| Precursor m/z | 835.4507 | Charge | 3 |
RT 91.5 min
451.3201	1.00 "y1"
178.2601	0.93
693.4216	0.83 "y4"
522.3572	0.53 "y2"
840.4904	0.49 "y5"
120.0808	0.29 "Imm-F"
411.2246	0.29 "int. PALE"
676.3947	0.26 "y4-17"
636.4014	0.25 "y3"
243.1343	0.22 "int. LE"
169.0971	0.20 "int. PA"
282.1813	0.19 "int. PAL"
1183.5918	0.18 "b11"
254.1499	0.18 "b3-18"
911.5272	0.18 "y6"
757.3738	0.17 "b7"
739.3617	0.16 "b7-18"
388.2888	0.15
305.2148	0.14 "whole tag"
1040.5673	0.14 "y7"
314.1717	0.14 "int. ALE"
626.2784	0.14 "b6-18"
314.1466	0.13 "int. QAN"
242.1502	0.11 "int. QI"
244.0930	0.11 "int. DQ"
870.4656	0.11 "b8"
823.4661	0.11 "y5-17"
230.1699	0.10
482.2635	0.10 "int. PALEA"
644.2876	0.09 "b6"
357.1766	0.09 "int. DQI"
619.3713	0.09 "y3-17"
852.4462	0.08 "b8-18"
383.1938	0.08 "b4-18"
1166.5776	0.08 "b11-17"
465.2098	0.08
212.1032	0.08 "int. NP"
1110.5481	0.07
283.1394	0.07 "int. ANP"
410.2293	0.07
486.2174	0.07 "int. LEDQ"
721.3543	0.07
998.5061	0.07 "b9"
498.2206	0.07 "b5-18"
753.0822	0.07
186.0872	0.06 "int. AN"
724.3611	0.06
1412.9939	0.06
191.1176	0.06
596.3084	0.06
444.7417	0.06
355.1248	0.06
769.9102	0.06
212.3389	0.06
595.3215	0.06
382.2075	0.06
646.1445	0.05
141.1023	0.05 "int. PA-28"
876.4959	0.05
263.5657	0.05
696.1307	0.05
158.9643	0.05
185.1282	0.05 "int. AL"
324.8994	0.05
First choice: GTLEDQIIQANPALEAFGNAK[TMTpro] (prob. 99%)
Modified residues: a TMTpro tag on K21
Calculated monoisotopic mass: 2503.3243 Da
Explained intensity: 76%
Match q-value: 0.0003
Observed mass: 2503.330 Da
Residues whose order the peaks leave open: G1-Q6, A10-N11, P12-L14

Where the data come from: Derived from Mus musculus. Heart tissue was minced, homogenized and lysed in 9 M urea, 50 mM Tris pH 8 with phosphatase and protease inhibitors. LC-MS/MS was run on an Orbitrap Fusion Lumos. Experimental condition: material: heart. Cleaved with trypsin. Acquisition details: instrument Orbitrap Fusion Lumos, fragmentation HCD.